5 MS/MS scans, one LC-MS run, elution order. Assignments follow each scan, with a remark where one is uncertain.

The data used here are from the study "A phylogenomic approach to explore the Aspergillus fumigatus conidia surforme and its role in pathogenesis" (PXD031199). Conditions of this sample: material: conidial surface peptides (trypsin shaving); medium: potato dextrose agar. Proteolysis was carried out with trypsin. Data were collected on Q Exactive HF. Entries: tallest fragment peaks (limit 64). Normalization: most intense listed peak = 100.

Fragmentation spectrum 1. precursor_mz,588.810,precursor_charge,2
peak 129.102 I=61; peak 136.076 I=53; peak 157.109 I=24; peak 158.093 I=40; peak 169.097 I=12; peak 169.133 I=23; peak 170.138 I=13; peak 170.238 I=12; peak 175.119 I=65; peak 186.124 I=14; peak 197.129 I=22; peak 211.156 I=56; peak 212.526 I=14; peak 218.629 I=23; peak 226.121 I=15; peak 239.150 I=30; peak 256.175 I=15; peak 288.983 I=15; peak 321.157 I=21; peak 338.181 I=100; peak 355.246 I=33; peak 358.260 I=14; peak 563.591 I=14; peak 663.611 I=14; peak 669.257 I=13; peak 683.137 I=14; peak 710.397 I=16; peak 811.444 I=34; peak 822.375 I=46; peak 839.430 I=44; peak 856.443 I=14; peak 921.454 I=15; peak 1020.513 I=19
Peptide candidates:
* RVVPSNGEYR (0.99)
Peak labels:
y2 338.181
y1 175.119
Y immonium 136.076
y7 822.375
b8 839.430
y1-NH3 158.093
a8 811.444
b3 355.246
b2-NH3 239.150
y1-H2O 157.109
int. VP-CO 169.133
int. VP 197.129
y2-NH3 321.157
y9 1020.513
b7 710.397
y8 921.454
b2 256.175

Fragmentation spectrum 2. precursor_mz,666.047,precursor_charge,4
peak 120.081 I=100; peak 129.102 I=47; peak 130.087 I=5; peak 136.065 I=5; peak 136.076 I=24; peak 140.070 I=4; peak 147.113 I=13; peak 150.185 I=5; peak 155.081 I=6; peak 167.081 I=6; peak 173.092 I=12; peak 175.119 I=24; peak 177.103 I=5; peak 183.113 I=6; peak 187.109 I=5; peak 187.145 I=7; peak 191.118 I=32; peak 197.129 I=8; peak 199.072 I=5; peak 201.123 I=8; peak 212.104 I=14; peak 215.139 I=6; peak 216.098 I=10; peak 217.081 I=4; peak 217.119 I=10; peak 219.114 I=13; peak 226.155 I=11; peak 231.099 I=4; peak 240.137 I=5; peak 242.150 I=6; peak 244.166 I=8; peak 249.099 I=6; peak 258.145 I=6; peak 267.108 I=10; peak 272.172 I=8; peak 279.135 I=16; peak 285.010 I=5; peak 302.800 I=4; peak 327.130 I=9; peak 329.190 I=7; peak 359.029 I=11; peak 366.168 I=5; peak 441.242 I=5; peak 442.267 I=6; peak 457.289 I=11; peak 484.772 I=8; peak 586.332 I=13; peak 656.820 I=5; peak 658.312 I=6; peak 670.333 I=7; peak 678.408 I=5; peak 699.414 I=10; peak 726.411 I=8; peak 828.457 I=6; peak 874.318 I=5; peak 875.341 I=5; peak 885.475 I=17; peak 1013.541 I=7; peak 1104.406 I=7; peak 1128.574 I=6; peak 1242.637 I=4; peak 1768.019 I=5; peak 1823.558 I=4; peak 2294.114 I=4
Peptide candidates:
* AFAEEHEYDTEPNDQGEIEKRPG (0.99)
Peak labels:
F immonium 120.081
a2 191.118
Y immonium 136.076
y8 885.475
int. PN 212.104
y5 586.332
b2 219.114
y2 173.092
y4 457.289
y6 699.414
int. EH 267.108
int. PND 327.130
y3 329.190
y12++ 670.333
y9 1013.541
y2-H2O 155.081
y10 1128.574
y7 828.457
int. EK 258.145
int. EH-H2O 249.099
int. EK-H2O 240.137
int. DT-H2O 199.072
int. TE 231.099
int. DT 217.081

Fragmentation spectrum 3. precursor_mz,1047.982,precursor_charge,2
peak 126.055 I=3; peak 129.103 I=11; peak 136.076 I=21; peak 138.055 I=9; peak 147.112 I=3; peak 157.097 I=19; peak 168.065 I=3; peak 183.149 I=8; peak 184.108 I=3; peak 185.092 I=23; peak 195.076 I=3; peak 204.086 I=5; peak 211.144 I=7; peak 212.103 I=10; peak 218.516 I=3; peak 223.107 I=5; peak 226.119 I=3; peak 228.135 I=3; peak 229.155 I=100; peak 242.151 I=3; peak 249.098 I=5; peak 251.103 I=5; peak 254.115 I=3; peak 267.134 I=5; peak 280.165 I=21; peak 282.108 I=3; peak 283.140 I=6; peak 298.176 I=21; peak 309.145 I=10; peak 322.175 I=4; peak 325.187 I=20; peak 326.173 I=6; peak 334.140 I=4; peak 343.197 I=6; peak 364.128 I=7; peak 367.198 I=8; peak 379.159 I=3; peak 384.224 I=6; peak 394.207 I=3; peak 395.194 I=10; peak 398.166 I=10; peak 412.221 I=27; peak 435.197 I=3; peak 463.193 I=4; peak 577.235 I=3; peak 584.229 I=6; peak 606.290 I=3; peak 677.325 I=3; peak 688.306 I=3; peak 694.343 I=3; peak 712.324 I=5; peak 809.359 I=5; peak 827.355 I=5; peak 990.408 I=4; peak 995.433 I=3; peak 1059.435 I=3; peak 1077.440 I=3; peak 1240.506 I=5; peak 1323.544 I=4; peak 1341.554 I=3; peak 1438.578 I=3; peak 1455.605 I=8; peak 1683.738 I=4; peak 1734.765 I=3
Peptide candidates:
* SPLNPDADGQKDYSYTNPL (0.90)
Peak labels:
y2 229.155
b4 412.221
b2 185.092
b3 298.176
b3-H2O 280.165
Y immonium 136.076
y3-H2O 325.187
a2 157.097
int. NP 212.103
int. NPDA 398.166
b4-NH3 395.194
y2-H2O 211.144
y3-NH3 326.173
y3 343.197
a4 384.224
int. PDADGQ 584.229
int. YS-CO 223.107
int. YS 251.103
y15 1683.738
b7-H2O 677.325
b10 995.433
int. NP-CO 184.108
int. YTN 379.159
b4-H2O 394.207
b6-H2O 606.290
b16-H2O 1734.765
int. LN 228.135
y6 694.343

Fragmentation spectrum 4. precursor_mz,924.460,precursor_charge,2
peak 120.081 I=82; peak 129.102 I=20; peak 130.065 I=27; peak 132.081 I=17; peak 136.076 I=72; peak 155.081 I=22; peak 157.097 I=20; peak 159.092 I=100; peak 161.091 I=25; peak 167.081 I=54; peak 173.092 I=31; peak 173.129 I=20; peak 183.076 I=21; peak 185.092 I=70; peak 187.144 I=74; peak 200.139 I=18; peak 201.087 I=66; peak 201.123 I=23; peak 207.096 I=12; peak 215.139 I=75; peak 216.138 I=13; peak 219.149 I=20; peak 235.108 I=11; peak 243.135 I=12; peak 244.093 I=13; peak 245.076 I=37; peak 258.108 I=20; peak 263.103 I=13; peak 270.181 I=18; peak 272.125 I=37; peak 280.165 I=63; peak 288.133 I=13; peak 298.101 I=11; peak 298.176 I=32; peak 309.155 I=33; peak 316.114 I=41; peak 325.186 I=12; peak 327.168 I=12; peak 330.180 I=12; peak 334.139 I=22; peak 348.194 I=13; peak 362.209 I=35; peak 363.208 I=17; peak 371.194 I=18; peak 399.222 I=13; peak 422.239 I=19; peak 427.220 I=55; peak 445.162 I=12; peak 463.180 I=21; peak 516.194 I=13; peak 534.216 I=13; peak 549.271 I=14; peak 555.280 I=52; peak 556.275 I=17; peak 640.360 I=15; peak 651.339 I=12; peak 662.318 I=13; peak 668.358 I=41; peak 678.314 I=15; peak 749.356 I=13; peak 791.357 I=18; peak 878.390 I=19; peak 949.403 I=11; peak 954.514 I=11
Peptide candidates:
* AAPSIEQISKAFDEAEAA (0.60)
Peak labels:
F immonium 120.081
y3-H2O 272.125
b4-H2O 309.155
y2 161.091
b5-H2O 422.239
b4 327.168

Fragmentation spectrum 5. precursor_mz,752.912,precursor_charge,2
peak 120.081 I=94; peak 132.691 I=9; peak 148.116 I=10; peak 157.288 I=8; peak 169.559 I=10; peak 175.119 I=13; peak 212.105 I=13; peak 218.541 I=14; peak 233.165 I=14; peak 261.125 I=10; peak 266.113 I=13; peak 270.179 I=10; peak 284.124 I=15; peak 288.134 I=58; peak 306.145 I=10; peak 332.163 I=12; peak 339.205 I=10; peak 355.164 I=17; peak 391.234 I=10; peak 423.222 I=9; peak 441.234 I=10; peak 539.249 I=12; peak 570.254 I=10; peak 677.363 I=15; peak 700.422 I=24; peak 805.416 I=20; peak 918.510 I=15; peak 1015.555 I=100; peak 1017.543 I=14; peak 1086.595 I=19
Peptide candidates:
* GTFLAPLGAPYIER (0.99)
Peak labels:
y9 1015.555
F immonium 120.081
b3-H2O 288.134
y7 805.416
y10 1086.595
y5 677.363
y8 918.510
y1 175.119
int. APY 332.163
int. APLG 339.205
b3 306.145
int. PY 261.125